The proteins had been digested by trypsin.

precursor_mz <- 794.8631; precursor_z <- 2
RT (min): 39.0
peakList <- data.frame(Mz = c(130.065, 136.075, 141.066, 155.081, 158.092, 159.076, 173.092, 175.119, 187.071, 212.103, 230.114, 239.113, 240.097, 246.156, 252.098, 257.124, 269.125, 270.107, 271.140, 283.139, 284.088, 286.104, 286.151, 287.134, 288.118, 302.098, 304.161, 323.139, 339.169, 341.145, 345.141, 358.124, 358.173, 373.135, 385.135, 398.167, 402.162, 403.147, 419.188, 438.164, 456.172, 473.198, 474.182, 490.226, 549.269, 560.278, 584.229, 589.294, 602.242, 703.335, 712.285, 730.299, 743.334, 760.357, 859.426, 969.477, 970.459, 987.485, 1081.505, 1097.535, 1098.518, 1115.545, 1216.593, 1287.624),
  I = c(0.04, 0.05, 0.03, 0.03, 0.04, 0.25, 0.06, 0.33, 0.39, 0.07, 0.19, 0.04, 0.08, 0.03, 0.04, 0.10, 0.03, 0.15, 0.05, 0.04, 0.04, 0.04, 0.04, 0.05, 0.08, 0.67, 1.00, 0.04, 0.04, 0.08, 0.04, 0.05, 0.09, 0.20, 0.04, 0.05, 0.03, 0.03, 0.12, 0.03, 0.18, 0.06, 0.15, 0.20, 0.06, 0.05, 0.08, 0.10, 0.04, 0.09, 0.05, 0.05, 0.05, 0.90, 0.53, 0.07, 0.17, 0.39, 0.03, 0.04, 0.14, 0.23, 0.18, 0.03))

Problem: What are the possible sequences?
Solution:
  DADATQQVGNVADER: 99%

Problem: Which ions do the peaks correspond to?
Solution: 175.119 (y1), 304.161 (y2), 419.188 (y3), 490.226 (y4), 589.294 (y5), 703.335 (y6), 760.357 (y7), 859.426 (y8), 987.485 (y9), 1115.545 (y10), 1216.593 (y11), 1287.624 (y12), 187.071 (b2), 302.098 (b3), 373.135 (b4), 474.182 (b5), 602.242 (b6), 730.299 (b7), 158.092 (y1-NH3), 286.151 (y2-H2O), 287.134 (y2-NH3), 402.162 (y3-NH3), 473.198 (y4-NH3), 743.334 (y7-NH3), 969.477 (y9-H2O), 970.459 (y9-NH3), 1097.535 (y10-H2O), 1098.518 (y10-NH3), 549.269 (y10-H2O²⁺), 284.088 (b3-H2O), 456.172 (b5-H2O), 584.229 (b6-H2O), 712.285 (b7-H2O), 159.076 (a2), 345.141 (a4), 155.081 (int. AT-H2O), 173.092 (int. AT), 212.103 (int. TQ-H2O), 230.114 (int. TQ), 257.124 (int. QQ), 270.107 (int. DAT-H2O), 271.140 (int. VGN), 288.118 (int. DAT), 358.173 (int. TQQ)

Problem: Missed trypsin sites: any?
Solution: No missed sites.